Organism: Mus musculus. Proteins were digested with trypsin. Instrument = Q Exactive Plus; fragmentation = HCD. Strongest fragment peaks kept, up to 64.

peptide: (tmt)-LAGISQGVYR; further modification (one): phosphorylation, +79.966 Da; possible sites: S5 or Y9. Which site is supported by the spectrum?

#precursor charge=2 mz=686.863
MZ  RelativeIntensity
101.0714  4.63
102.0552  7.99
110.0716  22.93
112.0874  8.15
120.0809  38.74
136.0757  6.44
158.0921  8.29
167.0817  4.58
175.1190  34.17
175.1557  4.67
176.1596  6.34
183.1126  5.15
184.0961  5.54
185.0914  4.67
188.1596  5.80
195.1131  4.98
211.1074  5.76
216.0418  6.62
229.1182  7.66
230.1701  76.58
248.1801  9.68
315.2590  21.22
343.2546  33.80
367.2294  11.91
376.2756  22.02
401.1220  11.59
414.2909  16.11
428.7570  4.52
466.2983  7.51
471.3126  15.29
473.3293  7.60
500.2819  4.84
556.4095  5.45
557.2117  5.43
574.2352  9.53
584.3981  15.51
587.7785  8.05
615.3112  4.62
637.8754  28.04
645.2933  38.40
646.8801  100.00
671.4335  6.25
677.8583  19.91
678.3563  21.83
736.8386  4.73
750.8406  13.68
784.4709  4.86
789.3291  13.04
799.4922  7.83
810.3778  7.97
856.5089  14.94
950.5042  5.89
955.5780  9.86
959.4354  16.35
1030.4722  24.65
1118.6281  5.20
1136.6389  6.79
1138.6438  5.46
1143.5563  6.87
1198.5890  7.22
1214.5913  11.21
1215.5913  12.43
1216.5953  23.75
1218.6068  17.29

The evidence from y4+ at 574.2352, b7+ at 856.5089 and b8+ at 955.5780 fits Y9 and not S5. The modified residue is Y9: (tmt)-LAGISQGVY(ph)R.

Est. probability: 99%
Assignments: 101.0714 imm Q, 112.0874 imm R-NH3, 136.0757 imm Y, 158.0921 y1-NH3+, 175.1190 y1+, 216.0418 imm Y(ph), 230.1701 intact tag, 315.2590 a1+, 343.2546 b1+, 401.1220 y2-NH3+, 414.2909 b2+, 471.3126 b3+, 557.2117 y4-NH3+, 574.2352 y4+, 584.3981 b4+, 637.8754 p-H3PO4++, 671.4335 b5+, 677.8583 p-H2O++, 678.3563 p-NH3++, 789.3291 y6+, 799.4922 b6+, 856.5089 b7+, 955.5780 b8+, 959.4354 y8+, 1030.4722 y9+